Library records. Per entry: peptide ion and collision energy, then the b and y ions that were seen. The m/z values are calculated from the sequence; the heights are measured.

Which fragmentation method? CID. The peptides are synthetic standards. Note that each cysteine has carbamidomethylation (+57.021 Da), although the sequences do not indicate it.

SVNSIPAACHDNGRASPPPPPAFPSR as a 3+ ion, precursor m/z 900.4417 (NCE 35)
  388.183(10) <b4>
  483.264(30) <y9²⁺>
  531.790(30) <y10²⁺>
  771.415(20) <y7>
  774.408(30) <y15²⁺>
  819.376(30) <b16²⁺>
  831.921(10) <y16²⁺>
  868.468(10) <y8>
  965.520(10) <y9>
  980.466(30) <y18²⁺>
  1015.984(20) <y19²⁺>
  1051.503(20) <y20²⁺>
  1062.573(30) <y10>
  1100.029(999) <y21²⁺>
  1156.571(20) <y22²⁺>
  1200.087(20) <y23²⁺>
  1257.109(20) <y24²⁺>

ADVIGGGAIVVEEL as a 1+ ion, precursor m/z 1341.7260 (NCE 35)
  570.288(41) <b7>
  588.324(41) <y5>
  641.325(143) <b8>
  701.408(41) <y6>
  754.409(347) <b9>
  772.445(61) <y7>
  829.467(20) <y8>
  853.478(673) <b10>
  886.488(41) <y9>
  943.509(204) <y10>
  952.546(591) <b11>
  1056.594(61) <y11>
  1081.589(510) <b12>
  1155.662(61) <y12>
  1210.631(999) <b13>
  1270.689(102) <y13>

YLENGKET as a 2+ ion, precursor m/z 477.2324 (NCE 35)
  249.108(779) <y2>
  277.155(480) <b2>
  339.159(190) <y6²⁺>
  377.203(30) <y3>
  395.701(30) <y7²⁺>
  406.197(120) <b3>
  417.703(310) <b7²⁺>
  434.225(110) <y4>
  520.240(40) <b4>
  548.267(270) <y5>
  577.262(10) <b5>
  677.310(999) <y6>
  705.357(50) <b6>
  790.394(70) <y7>
  834.399(160) <b7>

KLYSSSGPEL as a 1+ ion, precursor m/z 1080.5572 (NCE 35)
  358.197(70) <y3>
  405.250(20) <b3>
  415.219(120) <y4>
  492.282(160) <b4>
  502.251(130) <y5>
  579.314(230) <b5>
  589.283(110) <y6>
  666.346(410) <b6>
  676.315(170) <y7>
  723.367(629) <b7>
  820.420(70) <b8>
  839.378(240) <y8>
  949.463(999) <b9>
  952.462(90) <y9>

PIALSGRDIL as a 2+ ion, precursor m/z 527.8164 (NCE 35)
  211.144(216) <b2>
  245.186(27) <y2>
  282.181(324) <b3>
  395.265(189) <b4>
  405.727(594) <b8²⁺>
  462.269(999) <b9²⁺>
  479.290(27) <y9²⁺>
  482.297(108) <b5>
  573.336(297) <y5>
  660.367(756) <y6>
  773.452(351) <y7>
  810.447(135) <b8>
  844.489(729) <y8>
  923.531(135) <b9>

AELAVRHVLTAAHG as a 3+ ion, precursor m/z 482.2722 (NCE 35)
  201.087(195) <b2>
  213.098(109) <y2>
  284.135(33) <y3>
  285.156(11) <y6²⁺>
  314.171(98) <b3>
  334.690(11) <y7²⁺>
  355.172(43) <y4>
  385.208(43) <b4>
  389.222(348) <b7²⁺>
  403.219(54) <y8²⁺>
  438.756(445) <b8²⁺>
  456.220(282) <y5>
  495.298(185) <b9²⁺>
  530.804(195) <y10²⁺>
  545.822(22) <b10²⁺>
  566.323(608) <y11²⁺>
  569.304(434) <y6>
  581.341(163) <b11²⁺>
  616.859(445) <b12²⁺>
  622.865(999) <y12²⁺>
  640.378(65) <b6>
  668.373(76) <y7>
  685.389(22) <b13²⁺>
  687.386(119) <y13²⁺>
  777.437(206) <b7>
  805.432(22) <y8>

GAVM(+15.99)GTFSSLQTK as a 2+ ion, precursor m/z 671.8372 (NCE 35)
  228.134(50) <b3>
  248.160(100) <y2>
  375.170(160) <b4>
  376.219(130) <y3>
  432.191(40) <b5>
  489.303(120) <y4>
  533.239(100) <b6>
  558.274(480) <y10²⁺>
  576.335(240) <y5>
  607.808(679) <y11²⁺>
  643.326(30) <y12²⁺>
  663.367(999) <y6>
  680.307(40) <b7>
  767.339(80) <b8>
  810.436(420) <y7>
  854.371(40) <b9>
  911.483(150) <y8>
  967.455(90) <b10>
  968.505(579) <y9>
  1095.514(150) <b11>
  1115.540(180) <y10>
  1196.562(60) <b12>

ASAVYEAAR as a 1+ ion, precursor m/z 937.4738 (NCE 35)
  317.193(999) <y3>
  329.182(130) <b4>
  446.236(293) <y4>
  492.245(250) <b5>
  609.299(369) <y5>
  621.288(478) <b6>
  692.325(630) <b7>
  708.367(456) <y6>
  763.362(369) <b8>
  779.405(890) <y7>
  866.437(185) <y8>

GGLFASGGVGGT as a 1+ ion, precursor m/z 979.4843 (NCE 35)
  375.203(33) <b4>
  446.240(33) <b5>
  447.220(55) <y6>
  533.272(44) <b6>
  534.252(200) <y7>
  590.293(89) <b7>
  605.289(100) <y8>
  647.315(166) <b8>
  746.383(999) <b9>
  752.357(166) <y9>
  803.405(411) <b10>
  860.426(999) <b11>
  865.441(55) <y10>
  922.463(67) <y11>

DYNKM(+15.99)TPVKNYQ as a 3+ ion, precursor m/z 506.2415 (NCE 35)
  147.076(57) <y1>
  279.098(143) <b2>
  310.140(57) <y2>
  374.703(400) <y6²⁺>
  385.163(228) <b6²⁺>
  424.183(57) <y3>
  425.227(57) <y7²⁺>
  433.689(29) <b7²⁺>
  483.223(86) <b8²⁺>
  547.271(29) <b9²⁺>
  552.278(86) <y4>
  604.292(171) <b10²⁺>
  619.814(171) <y10²⁺>
  651.346(114) <y5>
  668.271(86) <b5>
  685.824(999) <b11²⁺>
  748.399(285) <y6>
  769.319(171) <b6>

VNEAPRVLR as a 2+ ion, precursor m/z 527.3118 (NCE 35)
  175.119(150) <y1>
  214.119(80) <b2>
  272.190(10) <y4²⁺>
  288.203(40) <y2>
  320.716(80) <y5²⁺>
  334.180(10) <b6²⁺>
  343.161(100) <b3>
  356.235(999) <y6²⁺>
  383.714(10) <b7²⁺>
  387.271(70) <y3>
  414.198(50) <b4>
  420.756(100) <y7²⁺>
  440.256(20) <b8²⁺>
  477.778(120) <y8²⁺>
  511.251(40) <b5>
  640.425(90) <y5>
  667.352(60) <b6>
  711.462(30) <y6>
  766.421(40) <b7>
  840.505(30) <y7>
  879.505(330) <b8>

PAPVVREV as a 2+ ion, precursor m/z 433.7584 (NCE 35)
  169.097(200) <b2>
  349.713(999) <y6²⁺>
  365.218(10) <b4>
  375.219(30) <b7²⁺>
  385.232(50) <y7²⁺>
  403.230(20) <y3>
  502.298(70) <y4>
  601.367(30) <y5>
  698.420(699) <y6>
  769.457(20) <y7>

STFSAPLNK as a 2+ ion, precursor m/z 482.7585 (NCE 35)
  147.113(20) <y1>
  189.087(300) <b2>
  261.156(50) <y2>
  336.155(80) <b3>
  374.240(20) <y3>
  388.719(969) <y7²⁺>
  423.187(170) <b4>
  439.243(50) <y8²⁺>
  471.293(639) <y4>
  494.225(120) <b5>
  542.330(370) <y5>
  591.277(20) <b6>
  629.362(739) <y6>
  704.361(50) <b7>
  776.430(999) <y7>
  818.404(50) <b8>